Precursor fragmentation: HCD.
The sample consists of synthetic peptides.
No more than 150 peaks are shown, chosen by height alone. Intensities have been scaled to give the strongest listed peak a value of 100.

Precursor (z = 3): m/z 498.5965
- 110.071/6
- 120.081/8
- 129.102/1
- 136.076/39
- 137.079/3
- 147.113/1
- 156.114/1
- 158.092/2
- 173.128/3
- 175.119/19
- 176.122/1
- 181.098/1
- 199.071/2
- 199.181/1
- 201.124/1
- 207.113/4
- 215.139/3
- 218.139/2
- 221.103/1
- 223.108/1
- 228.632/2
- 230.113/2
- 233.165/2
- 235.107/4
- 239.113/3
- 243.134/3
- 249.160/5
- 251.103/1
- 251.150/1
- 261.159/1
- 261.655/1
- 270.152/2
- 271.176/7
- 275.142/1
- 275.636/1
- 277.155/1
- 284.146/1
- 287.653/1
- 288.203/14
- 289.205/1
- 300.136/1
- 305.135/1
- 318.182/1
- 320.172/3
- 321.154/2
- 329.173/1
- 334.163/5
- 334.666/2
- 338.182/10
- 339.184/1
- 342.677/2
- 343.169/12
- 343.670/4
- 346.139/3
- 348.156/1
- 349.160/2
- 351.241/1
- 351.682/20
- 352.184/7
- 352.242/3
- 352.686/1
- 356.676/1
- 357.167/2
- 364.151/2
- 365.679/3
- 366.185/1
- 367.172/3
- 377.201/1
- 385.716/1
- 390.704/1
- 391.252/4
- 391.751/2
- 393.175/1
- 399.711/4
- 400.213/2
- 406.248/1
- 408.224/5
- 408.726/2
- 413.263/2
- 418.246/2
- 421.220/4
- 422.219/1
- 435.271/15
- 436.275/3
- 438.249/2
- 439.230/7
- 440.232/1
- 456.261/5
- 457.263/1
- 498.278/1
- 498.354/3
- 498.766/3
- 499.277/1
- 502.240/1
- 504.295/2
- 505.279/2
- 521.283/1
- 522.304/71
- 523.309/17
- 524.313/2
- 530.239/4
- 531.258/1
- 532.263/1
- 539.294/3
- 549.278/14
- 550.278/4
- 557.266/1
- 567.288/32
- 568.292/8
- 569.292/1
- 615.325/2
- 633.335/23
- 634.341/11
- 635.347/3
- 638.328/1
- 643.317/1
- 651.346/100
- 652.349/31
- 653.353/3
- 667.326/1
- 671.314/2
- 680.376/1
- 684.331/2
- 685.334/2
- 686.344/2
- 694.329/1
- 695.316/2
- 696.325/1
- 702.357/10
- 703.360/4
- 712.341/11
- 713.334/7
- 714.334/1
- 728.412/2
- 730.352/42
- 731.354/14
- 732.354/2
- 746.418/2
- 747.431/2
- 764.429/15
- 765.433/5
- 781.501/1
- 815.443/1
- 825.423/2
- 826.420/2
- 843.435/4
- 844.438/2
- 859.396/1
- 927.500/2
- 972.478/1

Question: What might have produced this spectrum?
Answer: SLHTQYLESFLR
Reliability: 99%

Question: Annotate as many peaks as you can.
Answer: 175.119 is y1, 288.203 is y2, 435.271 is y3, 218.139 is y3++, 522.304 is y4, 261.655 is y4++, 651.346 is y5, 764.429 is y6, 927.500 is y7, 201.124 is b2, 338.182 is b3, 439.230 is b4, 567.288 is b5, 284.146 is b5++, 730.352 is b6, 365.679 is b6++, 843.435 is b7, 972.478 is b8, 158.092 is y1-NH3, 271.176 is y2-NH3, 418.246 is y3-NH3, 504.295 is y4-H2O, 505.279 is y4-NH3, 633.335 is y5-H2O, 746.418 is y6-H2O, 638.328 is y10-H2O++, 320.172 is b3-H2O, 421.220 is b4-H2O, 549.278 is b5-H2O, 275.142 is b5-H2O++, 275.636 is b5-NH3++, 712.341 is b6-H2O, 356.676 is b6-H2O++, 357.167 is b6-NH3++, 825.423 is b7-H2O, 173.128 is a2, 539.294 is a5, 702.357 is a6, 815.443 is a7, 207.113 is int. SF-CO, 215.139 is int. LE-CO, 221.103 is int. HT-H2O, 230.113 is int. TQ, 233.165 is int. FL-CO, 235.107 is int. SF, 239.113 is int. HT, 243.134 is int. LE, 249.160 is int. YL-CO, 251.150 is int. LH, 261.159 is int. FL, 277.155 is int. YL, 346.139 is int. ESF-H2O, 349.160 is int. HTQ-H2O, 364.151 is int. ESF, 367.172 is int. HTQ, 393.175 is int. TQY, 530.239 is int. HTQY, 110.071 is imm H, 120.081 is imm F, 136.076 is imm Y, 137.079 is imm Y isotope, 176.122 is y1 isotope, 289.205 is y2 isotope, 339.184 is b3 isotope, 422.219 is b4-H2O isotope, 436.275 is y3 isotope, 440.232 is b4 isotope, 523.309 is y4 isotope, 524.313 is y4 2nd isotope, 550.278 is b5-H2O isotope, 568.292 is b5 isotope, 569.292 is b5 2nd isotope, 634.341 is y5-H2O isotope, 635.347 is y5-H2O 2nd isotope, 652.349 is y5 isotope, 653.353 is y5 2nd isotope, 703.360 is a6 isotope, 731.354 is b6 isotope, 732.354 is b6 2nd isotope, 765.433 is y6 isotope, 826.420 is b7-H2O isotope, 844.438 is b7 isotope

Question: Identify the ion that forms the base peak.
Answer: That peak, m/z 651.346, is y5: the last 5 residues (ESFLR), charge 1+.